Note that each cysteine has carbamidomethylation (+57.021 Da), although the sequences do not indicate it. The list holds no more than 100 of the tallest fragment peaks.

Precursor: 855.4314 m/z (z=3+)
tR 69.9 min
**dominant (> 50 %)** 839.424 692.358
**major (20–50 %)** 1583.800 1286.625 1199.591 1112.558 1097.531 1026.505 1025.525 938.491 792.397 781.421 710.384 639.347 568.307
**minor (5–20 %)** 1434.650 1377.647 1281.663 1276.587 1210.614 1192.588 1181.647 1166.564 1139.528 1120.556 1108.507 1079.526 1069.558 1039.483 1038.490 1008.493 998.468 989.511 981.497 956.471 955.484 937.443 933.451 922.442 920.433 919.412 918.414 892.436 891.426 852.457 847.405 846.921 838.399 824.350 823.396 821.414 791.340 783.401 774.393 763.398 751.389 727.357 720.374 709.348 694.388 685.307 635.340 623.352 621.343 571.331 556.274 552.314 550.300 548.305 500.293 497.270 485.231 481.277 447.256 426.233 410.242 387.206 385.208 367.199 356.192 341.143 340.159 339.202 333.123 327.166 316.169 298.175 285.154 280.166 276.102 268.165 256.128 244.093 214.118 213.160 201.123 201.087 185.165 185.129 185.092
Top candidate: ASPAVAAAAAAEPSLSSSSVFGSTGGSVK
Conf.: almost certain, 99%
Modified residues: none
Theoretical neutral mass: 2563.2766 Da
Precursor mass error: -1.6 ppm
Bonds covered: 20 of 28
Source protein: Uncharacterized protein (Esi_0212_0061, D7FRC5)
Protein positions: 689-717
Order not shown by the fragments: A1-P3, P13-L15, G25-K29
Matched peaks: 447.256 = y5 | 548.305 = y6 | 635.340 = y7 | 692.358 = y8 | 839.424 = y9 | 938.491 = y10 | 1025.525 = y11 | 1112.558 = y12 | 1199.591 = y13 | 1286.625 = y14 | 1583.800 = y17 | 792.397 = y17++ | 892.436 = y19++ | 256.128 = b3 | 327.166 = b4 | 426.233 = b5 | 497.270 = b6 | 568.307 = b7 | 639.347 = b8 | 710.384 = b9 | 781.421 = b10 | 852.457 = b11 | 981.497 = b12 | 821.414 = y9-H2O | 1008.493 = y11-NH3 | 783.401 = y17-H2O++ | 550.300 = b7-H2O | 621.343 = b8-H2O | 185.092 = SP internal | 201.087 = AE internal | 201.123 = SL internal | 214.118 = AAA internal | 268.165 = PAV internal | 280.166 = PSL-H2O internal | 285.154 = AAAA internal | 298.175 = PSL internal | 339.202 = PAVA internal | 385.208 = PSLS internal | 410.242 = PAVAA internal | 481.277 = PAVAAA internal

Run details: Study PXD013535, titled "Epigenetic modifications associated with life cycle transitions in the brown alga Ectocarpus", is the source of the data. The sample was obtained from Ectocarpus siliculosus. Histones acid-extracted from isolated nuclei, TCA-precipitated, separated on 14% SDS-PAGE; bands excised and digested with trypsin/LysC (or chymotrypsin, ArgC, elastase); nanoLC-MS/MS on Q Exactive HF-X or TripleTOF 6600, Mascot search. The digestion used trypsin. MS2 spectra: HCD, acquired on Q Exactive HF-X.